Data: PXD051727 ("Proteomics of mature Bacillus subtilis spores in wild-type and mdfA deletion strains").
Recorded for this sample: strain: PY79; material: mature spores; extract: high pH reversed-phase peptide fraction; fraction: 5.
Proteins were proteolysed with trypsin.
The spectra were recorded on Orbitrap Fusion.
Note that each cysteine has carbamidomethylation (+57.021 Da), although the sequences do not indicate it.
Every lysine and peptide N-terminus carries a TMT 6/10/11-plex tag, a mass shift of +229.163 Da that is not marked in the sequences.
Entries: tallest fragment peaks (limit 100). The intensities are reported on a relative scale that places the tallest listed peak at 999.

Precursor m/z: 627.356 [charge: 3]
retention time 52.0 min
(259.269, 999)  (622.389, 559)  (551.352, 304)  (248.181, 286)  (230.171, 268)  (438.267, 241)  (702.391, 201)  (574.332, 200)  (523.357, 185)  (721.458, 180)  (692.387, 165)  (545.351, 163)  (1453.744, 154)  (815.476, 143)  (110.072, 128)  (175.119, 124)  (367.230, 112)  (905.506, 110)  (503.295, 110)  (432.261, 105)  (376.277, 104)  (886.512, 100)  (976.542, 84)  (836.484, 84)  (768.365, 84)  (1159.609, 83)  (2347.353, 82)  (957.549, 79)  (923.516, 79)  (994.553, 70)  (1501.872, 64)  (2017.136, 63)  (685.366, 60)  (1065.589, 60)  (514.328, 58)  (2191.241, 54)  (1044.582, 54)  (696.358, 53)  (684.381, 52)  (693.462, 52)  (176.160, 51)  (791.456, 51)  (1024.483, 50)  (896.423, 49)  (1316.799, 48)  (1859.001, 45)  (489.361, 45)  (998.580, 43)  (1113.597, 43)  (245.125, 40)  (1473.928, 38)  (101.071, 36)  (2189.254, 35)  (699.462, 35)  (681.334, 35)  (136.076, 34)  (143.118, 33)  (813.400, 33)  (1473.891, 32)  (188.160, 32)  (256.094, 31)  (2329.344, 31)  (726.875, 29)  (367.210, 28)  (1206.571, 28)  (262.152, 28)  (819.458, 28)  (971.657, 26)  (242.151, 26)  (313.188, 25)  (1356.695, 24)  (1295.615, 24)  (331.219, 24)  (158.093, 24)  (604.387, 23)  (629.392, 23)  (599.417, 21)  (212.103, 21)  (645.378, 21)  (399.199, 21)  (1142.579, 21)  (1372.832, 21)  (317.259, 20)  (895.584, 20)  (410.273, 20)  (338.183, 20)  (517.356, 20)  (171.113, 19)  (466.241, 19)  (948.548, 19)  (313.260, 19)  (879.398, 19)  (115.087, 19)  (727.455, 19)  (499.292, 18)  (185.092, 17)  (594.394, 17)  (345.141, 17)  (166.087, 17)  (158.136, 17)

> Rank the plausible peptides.
1. HAIAVN(+0.98)SAALQAAGISR (prob. 99%)

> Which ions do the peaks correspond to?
{"Imm-Q": 101.071, "Imm-H": 110.072, "internal AV-CO": 143.118, "y1-NH3": 158.093, "internal AV": 171.113, "y1": 175.119, "cleaved tag": 230.171, "internal LQ": 242.151, "y2-NH3": 245.125, "y2": 262.152, "internal ALQ": 313.188, "internal N(+0.98)SAA": 345.141, "b1": 367.230, "a2": 410.273, "y4": 432.261, "b2": 438.267, "y5": 503.295, "a3": 523.357, "b3": 551.352, "y6": 574.332, "a4": 594.394, "b4": 622.389, "y7-H2O": 684.381, "y7-NH3": 685.366, "a5": 693.462, "y7": 702.391, "b5": 721.458, "y8": 815.476, "b6-NH3": 819.458, "b6": 836.484, "y9": 886.512, "b7-H2O": 905.506, "b7": 923.516, "y10": 957.549, "b8-H2O": 976.542, "b8": 994.553, "y11": 1044.582, "b9": 1065.589, "y12-NH3": 1142.579, "y12": 1159.609}

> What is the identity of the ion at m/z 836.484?
Peak at m/z 836.484, assigned b6: the first 6 residues (HAIAVN), charge 1+.

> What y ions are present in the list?
y1, y2, y4, y5, y6, y7, y8, y9, y10, y11 and y12.